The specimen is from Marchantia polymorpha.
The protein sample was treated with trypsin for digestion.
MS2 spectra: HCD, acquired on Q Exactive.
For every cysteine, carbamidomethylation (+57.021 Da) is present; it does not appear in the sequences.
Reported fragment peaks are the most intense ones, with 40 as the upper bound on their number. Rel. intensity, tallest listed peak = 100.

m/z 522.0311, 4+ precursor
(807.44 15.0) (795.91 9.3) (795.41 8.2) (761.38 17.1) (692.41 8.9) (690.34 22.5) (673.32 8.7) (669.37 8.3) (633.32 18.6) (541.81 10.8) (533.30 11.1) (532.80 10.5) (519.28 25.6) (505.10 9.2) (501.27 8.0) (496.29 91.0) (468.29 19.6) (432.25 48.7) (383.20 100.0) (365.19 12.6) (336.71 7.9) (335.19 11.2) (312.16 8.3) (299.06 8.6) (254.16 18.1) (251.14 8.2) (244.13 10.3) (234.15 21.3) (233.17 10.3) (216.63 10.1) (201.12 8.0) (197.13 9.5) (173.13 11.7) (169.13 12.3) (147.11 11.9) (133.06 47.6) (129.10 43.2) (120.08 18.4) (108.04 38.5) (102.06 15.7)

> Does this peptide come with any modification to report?
No reportable modification.

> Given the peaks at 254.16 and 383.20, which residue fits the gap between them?
For a gap of 129.04, the match is glutamate (E), with residue mass 129.04.

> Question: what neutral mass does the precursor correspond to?
That works out to 2084.095 Da: (m/z − 1.00728) × 4.

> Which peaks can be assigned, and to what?
* 383.20 = b3
* 496.29 = b4
* 432.25 = y4
* 129.10 = y1-H2O
* 519.28 = y5
* 690.34 = y7
* 234.15 = y2
* 468.29 = a4
* 633.32 = y6
* 120.08 = imm F
* 254.16 = b2
* 761.38 = y8
* 102.06 = imm E
* 807.44 = b7
* 365.19 = b3-H2O
* 169.13 = PV-CO internal
* 147.11 = y1
* 335.19 = y3
* 533.30 = b9-H2O(2+) M+1
* 541.81 = b9(2+)
* 532.80 = b9-H2O(2+)
* 244.13 = DK internal
* 216.63 = y4(2+)
* 197.13 = PV internal
* 795.91 = y15(2+) M+1
* 692.41 = b6
* 673.32 = y7-NH3
* 312.16 = PVD internal
* 795.41 = y15(2+)
* 251.14 = y5-H2O(2+)
* 501.27 = y5-H2O

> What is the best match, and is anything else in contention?
1. RPEIPVDKFIEAGNSPTSK: 0.99

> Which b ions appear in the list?
b2, b3, b4, b6, b7 and b9.